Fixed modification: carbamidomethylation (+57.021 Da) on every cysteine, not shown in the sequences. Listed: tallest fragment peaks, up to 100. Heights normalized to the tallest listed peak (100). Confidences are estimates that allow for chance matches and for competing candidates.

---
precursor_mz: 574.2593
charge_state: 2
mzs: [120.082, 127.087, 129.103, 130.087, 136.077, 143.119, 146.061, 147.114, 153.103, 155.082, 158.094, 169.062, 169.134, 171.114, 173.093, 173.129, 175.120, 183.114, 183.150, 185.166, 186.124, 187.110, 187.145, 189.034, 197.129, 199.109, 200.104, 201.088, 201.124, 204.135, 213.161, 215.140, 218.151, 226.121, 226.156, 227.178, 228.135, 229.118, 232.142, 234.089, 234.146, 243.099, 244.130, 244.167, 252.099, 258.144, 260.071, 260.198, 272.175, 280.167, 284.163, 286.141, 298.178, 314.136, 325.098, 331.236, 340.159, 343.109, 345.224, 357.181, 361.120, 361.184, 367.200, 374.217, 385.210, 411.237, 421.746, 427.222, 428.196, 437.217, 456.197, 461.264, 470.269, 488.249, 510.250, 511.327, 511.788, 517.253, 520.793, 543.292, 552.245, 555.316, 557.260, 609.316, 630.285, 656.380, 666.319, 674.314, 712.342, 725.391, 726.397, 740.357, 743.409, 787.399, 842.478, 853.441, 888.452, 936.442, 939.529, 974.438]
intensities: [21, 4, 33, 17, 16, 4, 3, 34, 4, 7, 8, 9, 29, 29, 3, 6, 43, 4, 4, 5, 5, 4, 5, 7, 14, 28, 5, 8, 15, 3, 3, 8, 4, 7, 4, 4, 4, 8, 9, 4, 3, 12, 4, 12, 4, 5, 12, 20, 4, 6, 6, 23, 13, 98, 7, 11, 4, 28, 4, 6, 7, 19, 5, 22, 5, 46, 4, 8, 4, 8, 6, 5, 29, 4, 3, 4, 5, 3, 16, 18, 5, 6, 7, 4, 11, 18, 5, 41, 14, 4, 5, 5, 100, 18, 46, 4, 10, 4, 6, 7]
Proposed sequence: (fo)-CATITPDEGR
Chance of being right: 90%
PTMs: formylation on the N-terminus | Elemental formula: C45H74N14O19S | Monoisotopic mass: 1146.4975 Da | Precursor error: +5.7 ppm | Share of listed intensity explained: 16% | Bond coverage: 7 of 9
Peaks accounted for:
  158.094 y1-NH3
  175.120 y1
  189.034 b1
  232.142 y2
  260.071 b2
  343.109 b3-H2O
  361.120 b3
  361.184 y3
  456.197 b4-H2O
  674.314 y6
  787.399 y7
  888.452 y8

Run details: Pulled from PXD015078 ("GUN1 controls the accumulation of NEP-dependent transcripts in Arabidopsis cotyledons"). The sample comes from Arabidopsis thaliana. Protease used: trypsin. For these measurements the instrument was Q Exactive.